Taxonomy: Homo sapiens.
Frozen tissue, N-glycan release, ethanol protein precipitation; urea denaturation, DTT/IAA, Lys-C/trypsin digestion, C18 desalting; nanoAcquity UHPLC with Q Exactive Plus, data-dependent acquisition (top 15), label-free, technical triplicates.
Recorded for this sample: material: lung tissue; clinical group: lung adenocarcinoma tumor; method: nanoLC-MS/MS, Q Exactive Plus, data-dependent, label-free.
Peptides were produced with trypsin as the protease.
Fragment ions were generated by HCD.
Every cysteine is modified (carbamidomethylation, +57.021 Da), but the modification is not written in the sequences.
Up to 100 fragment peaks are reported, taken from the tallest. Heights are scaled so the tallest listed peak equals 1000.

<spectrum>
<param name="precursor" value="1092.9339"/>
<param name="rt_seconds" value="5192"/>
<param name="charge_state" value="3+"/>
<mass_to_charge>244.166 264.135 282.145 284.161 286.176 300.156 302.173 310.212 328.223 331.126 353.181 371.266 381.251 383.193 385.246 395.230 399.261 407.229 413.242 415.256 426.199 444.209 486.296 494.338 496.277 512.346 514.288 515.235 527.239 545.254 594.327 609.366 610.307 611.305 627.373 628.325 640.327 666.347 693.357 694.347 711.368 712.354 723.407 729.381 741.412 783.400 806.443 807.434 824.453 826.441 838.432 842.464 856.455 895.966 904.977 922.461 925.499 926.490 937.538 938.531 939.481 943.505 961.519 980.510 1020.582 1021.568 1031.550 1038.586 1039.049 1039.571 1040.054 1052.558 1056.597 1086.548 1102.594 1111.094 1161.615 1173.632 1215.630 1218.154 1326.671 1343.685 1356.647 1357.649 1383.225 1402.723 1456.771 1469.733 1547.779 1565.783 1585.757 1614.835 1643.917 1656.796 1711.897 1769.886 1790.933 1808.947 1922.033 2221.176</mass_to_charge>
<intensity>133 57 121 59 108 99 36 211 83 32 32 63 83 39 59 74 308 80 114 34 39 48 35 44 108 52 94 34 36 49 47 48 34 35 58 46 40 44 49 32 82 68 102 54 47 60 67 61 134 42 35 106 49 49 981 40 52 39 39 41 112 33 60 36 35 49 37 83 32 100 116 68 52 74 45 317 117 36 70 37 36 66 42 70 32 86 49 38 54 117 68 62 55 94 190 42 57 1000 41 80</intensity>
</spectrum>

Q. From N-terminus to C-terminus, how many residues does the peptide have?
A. 30 residues in total.

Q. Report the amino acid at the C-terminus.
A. Residue: lysine (K).

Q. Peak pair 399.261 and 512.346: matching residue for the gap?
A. The observed gap, 113.085, agrees with the residue mass of leucine or isoleucine (L/I), 113.084.

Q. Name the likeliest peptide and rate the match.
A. ITIAIN(deam)NTLTPTTLPPGTIQYLTDTSKYPK
Conf.: probable, 85%
Lower-ranked matches: ITIAINN(deam)TLTPTTLPPGTIQYLTDTSKYPK (unlikely, 5%)
The peaks do not settle the modification site.

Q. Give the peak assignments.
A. 244.17 = y2, 286.18 = int TIA, 300.16 = int AIN(deam), 310.21 = b3-H2O, 328.22 = b3, 331.13 = int N(deam)NT, 353.18 = int PPGT, 371.27 = a4, 381.25 = b4-H2O, 399.26 = b4, 407.23 = y3, 413.24 = int IAIN(deam), 444.21 = int IN(deam)NT, 494.34 = b5-H2O, 512.35 = b5, 594.33 = int PPGTIQ, 609.37 = b6-H2O, 627.37 = b6, 723.41 = y6, 741.41 = b7, 824.45 = b8-H2O, 838.43 = y7, 842.46 = b8, 856.46 = y15++, 895.97 = y16-H2O++, 904.98 = y16++, 922.46 = y8-NH3, 937.54 = b9-H2O, 938.53 = b9-NH3, 939.48 = y8, 961.52 = y17++, 1038.59 = b10-H2O, 1039.57 = b10-NH3, 1052.56 = y9, 1056.60 = b10, 1111.09 = y20++, 1161.62 = y21++, 1215.63 = y10, 1218.15 = y22++, 1326.67 = y11-NH3, 1343.69 = y11, 1383.23 = y25++, 1456.77 = y12, 1614.84 = y14, 1711.90 = y15, 1790.93 = y16-H2O, 1808.95 = y16, 1922.03 = y17, 2221.18 = y20